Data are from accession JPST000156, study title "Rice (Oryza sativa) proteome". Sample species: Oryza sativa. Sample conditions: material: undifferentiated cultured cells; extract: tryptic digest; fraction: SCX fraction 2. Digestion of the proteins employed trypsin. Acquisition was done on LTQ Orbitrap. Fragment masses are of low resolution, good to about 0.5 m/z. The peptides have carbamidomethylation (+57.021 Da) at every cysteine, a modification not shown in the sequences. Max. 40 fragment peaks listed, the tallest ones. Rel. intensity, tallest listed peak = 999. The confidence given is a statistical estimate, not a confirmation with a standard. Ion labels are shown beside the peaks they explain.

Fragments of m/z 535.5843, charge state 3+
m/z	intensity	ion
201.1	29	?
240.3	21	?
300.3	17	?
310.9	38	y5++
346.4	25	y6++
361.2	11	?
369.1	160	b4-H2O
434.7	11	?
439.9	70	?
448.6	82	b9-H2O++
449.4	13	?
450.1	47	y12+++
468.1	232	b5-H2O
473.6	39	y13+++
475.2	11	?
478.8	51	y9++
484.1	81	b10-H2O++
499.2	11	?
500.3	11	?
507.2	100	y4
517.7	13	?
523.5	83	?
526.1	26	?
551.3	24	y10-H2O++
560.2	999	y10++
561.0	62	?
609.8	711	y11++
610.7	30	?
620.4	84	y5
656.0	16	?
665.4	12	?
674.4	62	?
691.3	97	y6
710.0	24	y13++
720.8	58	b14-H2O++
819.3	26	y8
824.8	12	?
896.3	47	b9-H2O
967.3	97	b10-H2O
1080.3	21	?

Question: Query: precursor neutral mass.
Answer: 1603.731 Da; that is (m/z − 1.00728) times 3.

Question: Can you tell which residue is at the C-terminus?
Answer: Lysine (K).

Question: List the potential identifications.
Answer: EGAEVYHGAALCAEK
Confidence in the match: confident

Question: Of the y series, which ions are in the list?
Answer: y4, y5, y6, y8, y9, y10, y11, y12 and y13.